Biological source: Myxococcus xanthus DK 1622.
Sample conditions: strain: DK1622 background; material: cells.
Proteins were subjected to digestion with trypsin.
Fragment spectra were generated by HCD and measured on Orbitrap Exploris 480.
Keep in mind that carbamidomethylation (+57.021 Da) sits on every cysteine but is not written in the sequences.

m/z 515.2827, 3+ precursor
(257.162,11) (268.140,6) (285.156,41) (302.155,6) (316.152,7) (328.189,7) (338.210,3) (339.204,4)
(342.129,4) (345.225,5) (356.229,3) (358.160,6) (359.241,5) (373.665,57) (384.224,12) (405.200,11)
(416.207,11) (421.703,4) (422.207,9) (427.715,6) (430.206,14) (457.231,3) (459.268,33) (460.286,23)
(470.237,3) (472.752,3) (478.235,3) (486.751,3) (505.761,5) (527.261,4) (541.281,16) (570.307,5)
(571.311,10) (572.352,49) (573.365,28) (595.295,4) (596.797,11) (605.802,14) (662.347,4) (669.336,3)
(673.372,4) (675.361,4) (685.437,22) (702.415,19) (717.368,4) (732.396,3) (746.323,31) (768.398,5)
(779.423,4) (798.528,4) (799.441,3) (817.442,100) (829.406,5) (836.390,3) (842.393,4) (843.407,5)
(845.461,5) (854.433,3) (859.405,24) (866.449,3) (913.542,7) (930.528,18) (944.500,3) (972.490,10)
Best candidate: [Gln->pyro-Glu]-QRHPEDIIINAVR
Est. probability: 99%
Modified residues: cyclisation to pyroglutamate on the N-terminus; Share of listed intensity explained: 47%; Bonds covered: 8 of 12; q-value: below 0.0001; Taxon: Myxococcus xanthus; Neutral mass: 1542.826 Da
Matched peaks: [(373.665, "b(6)²⁺"), (572.352, "y(5)"), (285.156, "internal NAV"), (459.268, "y(4)"), (746.323, "b(6)"), (859.405, "b(7)"), (685.437, "y(6)"), (430.206, "b(7)²⁺"), (405.200, "b(3)"), (257.162, "y(2)-NH3"), (972.490, "b(8)"), (316.152, "b(5)²⁺"), (913.542, "y(8)"), (268.140, "b(2)"), (358.160, "internal EDI"), (345.225, "y(3)"), (798.528, "y(7)"), (342.129, "internal PED"), (478.235, "b(8)-NH3²⁺"), (486.751, "b(8)²⁺"), (944.500, "a(8)")]
Likely interfering peptide: VLDELTLAR, charge 2, m/z 515.30; its peaks: b(3) 328.189, y(3) 359.241, b(4) 457.231, y(4) 460.286, y(6) 702.415, y(7) 817.442, y(8) 930.528